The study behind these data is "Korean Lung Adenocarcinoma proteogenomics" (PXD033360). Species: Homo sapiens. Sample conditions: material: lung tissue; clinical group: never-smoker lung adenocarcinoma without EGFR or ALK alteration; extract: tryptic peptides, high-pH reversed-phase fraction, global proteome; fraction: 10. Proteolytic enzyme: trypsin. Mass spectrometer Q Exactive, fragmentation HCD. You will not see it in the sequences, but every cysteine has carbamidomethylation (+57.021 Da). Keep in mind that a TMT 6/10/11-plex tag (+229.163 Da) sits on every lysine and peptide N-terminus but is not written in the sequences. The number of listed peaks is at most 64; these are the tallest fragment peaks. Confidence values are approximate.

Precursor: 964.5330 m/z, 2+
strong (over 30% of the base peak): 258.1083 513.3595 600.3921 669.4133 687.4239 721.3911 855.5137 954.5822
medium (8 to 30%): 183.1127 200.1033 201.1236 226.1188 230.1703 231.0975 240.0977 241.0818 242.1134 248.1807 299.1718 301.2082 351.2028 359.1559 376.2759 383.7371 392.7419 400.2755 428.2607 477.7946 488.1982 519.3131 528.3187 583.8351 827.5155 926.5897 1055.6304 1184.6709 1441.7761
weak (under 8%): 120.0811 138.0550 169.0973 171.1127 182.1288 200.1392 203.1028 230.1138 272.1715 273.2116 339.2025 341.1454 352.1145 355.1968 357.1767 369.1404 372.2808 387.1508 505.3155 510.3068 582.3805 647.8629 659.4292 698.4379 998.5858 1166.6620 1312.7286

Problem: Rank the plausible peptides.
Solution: {"AVLSSPAVTEQEVAQVA": "almost certain, 99%"}

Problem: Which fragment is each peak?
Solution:
* 301.2082 = b(1)
* 400.2755 = b(2)
* 513.3595 = b(3)
* 600.3921 = b(4)
* 687.4239 = b(5)
* 855.5137 = b(7)
* 954.5822 = b(8)
* 1055.6304 = b(9)
* 1184.6709 = b(10)
* 1312.7286 = b(11)
* 1441.7761 = b(12)
* 171.1127 = y(2)-H2O
* 299.1718 = y(3)-H2O
* 582.3805 = b(4)-H2O
* 669.4133 = b(5)-H2O
* 1166.6620 = b(10)-H2O
* 273.2116 = a(1)
* 372.2808 = a(2)
* 659.4292 = a(5)
* 827.5155 = a(7)
* 926.5897 = a(8)
* 169.0973 = PA internal
* 183.1127 = LS-H2O internal
* 200.1033 = AQ internal
* 201.1236 = LS internal
* 203.1028 = TE-CO internal
* 230.1138 = EQ-CO internal
* 231.0975 = TE internal
* 240.0977 = EQ-H2O internal
* 258.1083 = EQ internal
* 341.1454 = TEQ-H2O internal
* 355.1968 = SPAV internal
* 357.1767 = QEV internal
* 359.1559 = TEQ internal
* 369.1404 = EQE-H2O internal
* 387.1508 = EQE internal
* 488.1982 = TEQE internal
* 230.1703 = tag ion

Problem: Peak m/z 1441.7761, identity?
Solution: m/z: 1441.7761 | Ion: b(12) | Description: the first 12 residues (AVLSSPAVTEQE), charge 1+